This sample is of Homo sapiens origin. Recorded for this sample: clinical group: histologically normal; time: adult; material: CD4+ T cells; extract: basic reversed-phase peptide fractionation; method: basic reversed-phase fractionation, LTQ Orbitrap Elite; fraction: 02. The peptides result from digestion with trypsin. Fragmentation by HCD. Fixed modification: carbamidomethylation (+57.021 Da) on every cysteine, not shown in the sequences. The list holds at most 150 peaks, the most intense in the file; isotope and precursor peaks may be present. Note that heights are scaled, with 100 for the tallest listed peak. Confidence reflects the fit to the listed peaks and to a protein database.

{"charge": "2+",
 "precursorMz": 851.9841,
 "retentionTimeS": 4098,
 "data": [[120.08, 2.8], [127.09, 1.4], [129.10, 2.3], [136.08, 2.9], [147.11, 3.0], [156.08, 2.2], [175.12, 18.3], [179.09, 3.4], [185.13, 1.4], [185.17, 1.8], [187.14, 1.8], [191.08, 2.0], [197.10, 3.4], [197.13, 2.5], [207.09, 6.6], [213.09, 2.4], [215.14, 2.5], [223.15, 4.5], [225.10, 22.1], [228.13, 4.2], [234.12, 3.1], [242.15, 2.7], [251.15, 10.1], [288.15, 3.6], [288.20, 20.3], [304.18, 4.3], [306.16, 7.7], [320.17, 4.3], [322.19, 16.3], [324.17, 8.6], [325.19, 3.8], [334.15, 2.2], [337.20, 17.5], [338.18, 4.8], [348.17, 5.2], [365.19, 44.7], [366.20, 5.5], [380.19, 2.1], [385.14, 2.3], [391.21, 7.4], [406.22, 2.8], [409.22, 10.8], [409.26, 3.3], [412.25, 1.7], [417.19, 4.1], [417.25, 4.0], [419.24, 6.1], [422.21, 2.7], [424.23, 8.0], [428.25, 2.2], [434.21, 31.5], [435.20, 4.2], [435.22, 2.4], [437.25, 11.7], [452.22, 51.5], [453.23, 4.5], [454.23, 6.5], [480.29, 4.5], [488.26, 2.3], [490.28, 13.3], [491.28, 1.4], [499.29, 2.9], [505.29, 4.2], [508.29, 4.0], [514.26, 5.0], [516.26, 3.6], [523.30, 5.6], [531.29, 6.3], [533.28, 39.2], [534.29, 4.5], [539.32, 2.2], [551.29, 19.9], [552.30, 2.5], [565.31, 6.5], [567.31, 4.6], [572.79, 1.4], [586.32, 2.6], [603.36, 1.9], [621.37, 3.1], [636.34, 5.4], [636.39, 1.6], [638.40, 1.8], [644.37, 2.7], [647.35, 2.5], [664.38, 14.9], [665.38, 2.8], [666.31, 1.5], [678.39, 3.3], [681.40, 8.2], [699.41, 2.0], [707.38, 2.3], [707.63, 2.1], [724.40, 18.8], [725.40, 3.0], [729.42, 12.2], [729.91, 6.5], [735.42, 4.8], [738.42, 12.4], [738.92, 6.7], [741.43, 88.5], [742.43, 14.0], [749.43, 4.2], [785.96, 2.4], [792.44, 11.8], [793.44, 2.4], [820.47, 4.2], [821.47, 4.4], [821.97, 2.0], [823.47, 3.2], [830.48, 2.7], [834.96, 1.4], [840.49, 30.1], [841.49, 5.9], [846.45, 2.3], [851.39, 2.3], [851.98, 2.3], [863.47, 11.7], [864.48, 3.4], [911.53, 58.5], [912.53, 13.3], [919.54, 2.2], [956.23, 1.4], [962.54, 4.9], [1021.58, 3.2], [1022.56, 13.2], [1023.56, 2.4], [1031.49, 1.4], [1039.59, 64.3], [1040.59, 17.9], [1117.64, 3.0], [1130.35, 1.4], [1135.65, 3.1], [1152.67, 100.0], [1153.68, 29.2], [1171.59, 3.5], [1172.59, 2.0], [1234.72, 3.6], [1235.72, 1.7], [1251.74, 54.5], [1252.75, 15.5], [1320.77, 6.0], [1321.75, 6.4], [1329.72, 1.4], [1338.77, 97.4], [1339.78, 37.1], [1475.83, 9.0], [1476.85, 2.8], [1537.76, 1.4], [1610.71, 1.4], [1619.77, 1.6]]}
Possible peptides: {"[Carbamyl]-ALHSVLQAVPLNELR": "99%"}
Elemental formula: C75H127N23O22; Calculated monoisotopic mass: 1701.9526 Da; Cleavages seen: 13 of 14; Protein's organism: Homo sapiens; Observed mass: 1701.954 Da; Residues whose order the peaks leave open: A1-L2
Fragment matches:
y1: 175.12
y2: 288.20
y3: 417.25
y4: 531.29
y5: 644.37
y6: 741.43
y7: 840.49
y8: 911.53
y9: 1039.59
y10: 1152.67
y11: 1251.74
y12: 1338.77
y13: 1475.83
y13²⁺: 738.42
b2: 228.13
b3: 365.19
b4: 452.22
b5: 551.29
b6: 664.38
b7: 792.44
b8: 863.47
b9: 962.54
y4-NH3: 514.26
y6-NH3: 724.40
y7-NH3: 823.47
y9-H2O: 1021.58
y9-NH3: 1022.56
y10-NH3: 1135.65
y11-NH3: 1234.72
y12-H2O: 1320.77
y12-NH3: 1321.75
y13-H2O²⁺: 729.42
y14-H2O²⁺: 785.96
b4-H2O: 434.21
b5-H2O: 533.28
b8-NH3: 846.45
a3: 337.20
a4: 424.23
a5: 523.30
a6: 636.39
prec²⁺: 851.98
HS-CO internal: 197.10
VP internal: 197.13
HS-H2O internal: 207.09
LH-CO internal: 223.15
HS internal: 225.10
LQ internal: 242.15
LH internal: 251.15
HSV-H2O internal: 306.16
LHS-H2O internal: 320.17
HSV internal: 324.17
PLN internal: 325.19
LHS internal: 338.18
VLQA internal: 412.25
SVLQ internal: 428.25
LHSV internal: 437.25
PLNE internal: 454.23
PLNEL internal: 567.31
b3 13C: 366.20
b4-H2O 13C: 435.22
b4 13C: 453.23
b5-H2O 13C: 534.29
b5 13C: 552.30
b6 13C: 665.38
y6-NH3 13C: 725.40
y13²⁺ 13C: 738.92
y6 13C: 742.43
b7 13C: 793.44
y7 13C: 841.49
b8 13C: 864.48
y8 13C: 912.53
y9-NH3 13C: 1023.56
y9 13C: 1040.59
y10 13C: 1153.68
y11-NH3 13C: 1235.72
y11 13C: 1252.75
y12 13C: 1339.78